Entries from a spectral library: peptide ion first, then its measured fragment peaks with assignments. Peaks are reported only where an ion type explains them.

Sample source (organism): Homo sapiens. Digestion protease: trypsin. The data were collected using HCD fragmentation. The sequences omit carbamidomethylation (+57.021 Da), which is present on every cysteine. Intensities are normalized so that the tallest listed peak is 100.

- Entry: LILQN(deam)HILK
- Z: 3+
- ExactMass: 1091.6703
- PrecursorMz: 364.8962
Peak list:
[84.0446, 2] = imm(Q-NH3)
[84.0810, 5] = imm(K-NH3)
[86.0967, 100] = imm(L/I)
[101.0708, 2] = imm(Q)
[110.0711, 4] = imm(H)
[129.1019, 6] = y1-H2O
[130.0859, 5] = y1-NH3
[147.1122, 11] = y1
[199.1797, 29] = a2
[225.0978, 2] = N(deam)H-CO internal
[227.1745, 5] = b2
[242.1488, 2] = LQ internal
[251.1495, 2] = HI internal
[253.0917, 3] = N(deam)H internal
[260.1958, 3] = y2
[368.7022, 4] = y6-NH3^2
[373.2785, 2] = y3
[381.1489, 1] = QN(deam)H internal
[433.7562, 3] = y7^2
[479.2603, 2] = N(deam)HIL internal
[494.2340, 3] = LQN(deam)H internal
[510.3386, 4] = y4
[625.3650, 10] = y5
[720.3991, 1] = b6
[736.3981, 7] = y6-NH3
[753.4225, 4] = y6
[866.5021, 2] = y7
ID confidence: 0.98

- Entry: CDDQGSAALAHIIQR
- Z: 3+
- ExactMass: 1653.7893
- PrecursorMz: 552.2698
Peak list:
[101.0709, 49] = imm(Q)
[110.0715, 56] = imm(H)
[133.0432, 100] = a1
[175.1187, 44] = y1
[276.0641, 53] = b2
[333.7093, 30] = y5^2
[369.2284, 40] = y6^2
[391.0955, 39] = b3
[416.2657, 40] = y3
[461.2822, 47] = y8^2
[496.8094, 31] = y9^2
[529.3431, 53] = y4
[540.3279, 32] = y10^2
[568.8285, 74] = y11^2
[624.3472, 57] = y12-NH3^2
[666.3995, 84] = y5
[737.4426, 80] = y6
ID confidence: 0.99